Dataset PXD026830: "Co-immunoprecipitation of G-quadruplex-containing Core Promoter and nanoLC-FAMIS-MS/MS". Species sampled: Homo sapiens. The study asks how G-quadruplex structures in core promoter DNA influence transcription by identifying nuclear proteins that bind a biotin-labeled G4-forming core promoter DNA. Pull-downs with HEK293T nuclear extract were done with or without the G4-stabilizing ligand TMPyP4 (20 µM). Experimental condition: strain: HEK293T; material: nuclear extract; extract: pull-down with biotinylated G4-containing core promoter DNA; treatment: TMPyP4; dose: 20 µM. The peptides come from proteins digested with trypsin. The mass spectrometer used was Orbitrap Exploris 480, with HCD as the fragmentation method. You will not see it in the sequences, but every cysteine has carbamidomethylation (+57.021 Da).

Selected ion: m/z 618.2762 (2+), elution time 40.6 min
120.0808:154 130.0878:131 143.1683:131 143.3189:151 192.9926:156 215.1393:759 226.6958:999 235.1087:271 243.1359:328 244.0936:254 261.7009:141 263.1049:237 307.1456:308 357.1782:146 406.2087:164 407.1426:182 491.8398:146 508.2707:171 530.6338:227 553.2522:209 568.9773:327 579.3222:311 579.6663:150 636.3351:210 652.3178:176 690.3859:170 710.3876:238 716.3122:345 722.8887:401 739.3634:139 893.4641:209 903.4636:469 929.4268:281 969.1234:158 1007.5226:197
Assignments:
mz,ion
307.1456,y2 +CK
406.2087,y3 +V
553.2522,y4 +M(+15.99)
716.3122,y5 +Y
243.1359,b2 +LE
357.1782,b3 +N
929.4268,b7
130.0878,y1-NH3
652.3178,y5-CH4SO
215.1393,a2
407.1426,M(+15.99)VC internal
Putative peptide: LENYYM(+15.99)VCK
How sure: high, 99%
Explained intensity: 33% | Bonds covered: 6 of 8 | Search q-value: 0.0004 | From protein: ATP-dependent RNA helicase DDX55 (DDX55, Q8NHQ9) | Residues: 242-250 | Protein's organism: Homo sapiens | Order taken from the database: L1-E2, C8-K9